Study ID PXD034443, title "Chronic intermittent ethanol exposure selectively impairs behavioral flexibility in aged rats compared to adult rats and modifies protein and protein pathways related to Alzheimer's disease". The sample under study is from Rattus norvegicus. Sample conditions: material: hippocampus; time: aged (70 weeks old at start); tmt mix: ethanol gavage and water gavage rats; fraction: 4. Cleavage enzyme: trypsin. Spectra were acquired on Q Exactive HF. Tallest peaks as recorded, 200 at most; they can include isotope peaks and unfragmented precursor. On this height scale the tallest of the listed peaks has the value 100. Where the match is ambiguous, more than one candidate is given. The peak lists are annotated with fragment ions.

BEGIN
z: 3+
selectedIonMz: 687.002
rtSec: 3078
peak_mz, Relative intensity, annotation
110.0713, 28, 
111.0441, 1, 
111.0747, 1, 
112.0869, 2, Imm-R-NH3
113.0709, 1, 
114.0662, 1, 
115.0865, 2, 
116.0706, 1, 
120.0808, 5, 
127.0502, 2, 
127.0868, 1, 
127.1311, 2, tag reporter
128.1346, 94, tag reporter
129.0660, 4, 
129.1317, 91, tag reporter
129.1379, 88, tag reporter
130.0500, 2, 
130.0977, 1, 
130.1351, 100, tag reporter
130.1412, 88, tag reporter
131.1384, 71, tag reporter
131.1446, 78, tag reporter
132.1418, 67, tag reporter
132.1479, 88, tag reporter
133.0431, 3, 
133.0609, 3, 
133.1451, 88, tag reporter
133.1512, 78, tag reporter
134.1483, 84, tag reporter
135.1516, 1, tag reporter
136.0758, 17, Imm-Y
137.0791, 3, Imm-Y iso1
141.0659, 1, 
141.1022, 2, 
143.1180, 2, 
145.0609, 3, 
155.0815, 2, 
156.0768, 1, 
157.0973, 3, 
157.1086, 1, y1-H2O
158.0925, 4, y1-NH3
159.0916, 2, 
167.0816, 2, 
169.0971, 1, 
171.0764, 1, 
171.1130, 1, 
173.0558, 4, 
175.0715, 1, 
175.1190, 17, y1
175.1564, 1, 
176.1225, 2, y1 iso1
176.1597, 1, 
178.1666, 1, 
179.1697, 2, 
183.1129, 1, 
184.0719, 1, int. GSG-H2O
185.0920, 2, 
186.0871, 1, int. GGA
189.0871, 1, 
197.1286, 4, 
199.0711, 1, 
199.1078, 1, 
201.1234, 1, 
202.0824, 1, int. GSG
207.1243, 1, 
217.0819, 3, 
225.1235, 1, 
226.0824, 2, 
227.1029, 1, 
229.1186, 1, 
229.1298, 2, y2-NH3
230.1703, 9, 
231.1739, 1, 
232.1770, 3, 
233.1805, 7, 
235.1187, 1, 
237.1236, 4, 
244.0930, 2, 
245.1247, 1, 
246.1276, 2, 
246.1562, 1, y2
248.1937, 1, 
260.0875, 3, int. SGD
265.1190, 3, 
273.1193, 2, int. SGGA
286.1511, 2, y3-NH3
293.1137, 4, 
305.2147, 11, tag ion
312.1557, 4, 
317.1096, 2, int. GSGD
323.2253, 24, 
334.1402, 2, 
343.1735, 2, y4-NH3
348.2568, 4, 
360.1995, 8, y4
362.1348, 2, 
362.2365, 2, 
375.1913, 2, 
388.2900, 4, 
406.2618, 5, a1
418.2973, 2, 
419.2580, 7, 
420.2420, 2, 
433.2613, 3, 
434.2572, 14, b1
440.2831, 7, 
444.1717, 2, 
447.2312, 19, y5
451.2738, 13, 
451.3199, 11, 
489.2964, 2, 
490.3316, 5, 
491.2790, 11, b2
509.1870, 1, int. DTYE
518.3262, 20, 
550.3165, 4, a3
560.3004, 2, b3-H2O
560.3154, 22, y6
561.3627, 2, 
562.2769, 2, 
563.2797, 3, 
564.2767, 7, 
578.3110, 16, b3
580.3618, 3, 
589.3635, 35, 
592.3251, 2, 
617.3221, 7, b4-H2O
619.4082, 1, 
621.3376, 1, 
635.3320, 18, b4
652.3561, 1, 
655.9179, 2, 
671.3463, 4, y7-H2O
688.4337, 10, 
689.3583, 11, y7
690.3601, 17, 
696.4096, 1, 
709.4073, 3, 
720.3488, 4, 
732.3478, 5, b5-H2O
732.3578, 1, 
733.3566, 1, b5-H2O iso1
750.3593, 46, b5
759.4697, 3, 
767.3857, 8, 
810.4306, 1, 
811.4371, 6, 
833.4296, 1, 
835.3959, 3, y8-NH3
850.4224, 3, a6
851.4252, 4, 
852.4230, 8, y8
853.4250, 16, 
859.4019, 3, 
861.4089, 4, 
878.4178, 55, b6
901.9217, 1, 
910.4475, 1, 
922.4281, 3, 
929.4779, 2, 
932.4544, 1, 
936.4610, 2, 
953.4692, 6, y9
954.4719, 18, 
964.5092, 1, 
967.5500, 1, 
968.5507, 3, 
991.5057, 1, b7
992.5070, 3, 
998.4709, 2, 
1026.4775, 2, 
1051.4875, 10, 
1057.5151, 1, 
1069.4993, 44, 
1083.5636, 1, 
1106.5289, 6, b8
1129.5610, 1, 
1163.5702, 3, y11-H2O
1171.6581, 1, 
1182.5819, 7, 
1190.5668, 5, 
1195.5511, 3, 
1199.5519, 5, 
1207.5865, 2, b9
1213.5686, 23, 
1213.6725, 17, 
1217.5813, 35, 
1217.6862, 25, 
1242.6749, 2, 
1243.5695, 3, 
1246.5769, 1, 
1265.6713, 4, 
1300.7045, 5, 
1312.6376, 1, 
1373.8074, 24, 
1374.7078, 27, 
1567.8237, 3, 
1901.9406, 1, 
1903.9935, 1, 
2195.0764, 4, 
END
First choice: (tmtpro)-EGSGDQIDTYELSGGAR - 0.99
PTMs: a TMTpro tag on the N-terminus
Formula: C79[13C]7H136N22[15N]2O34
Theoretical neutral mass: 2057.9826 Da
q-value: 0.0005
Protein match: Dynamin-1 (Dnm1, P21575)
Position in protein: 345-361
Precursor neutral mass: 2057.984 Da
Cleavage: one end was not made by the enzyme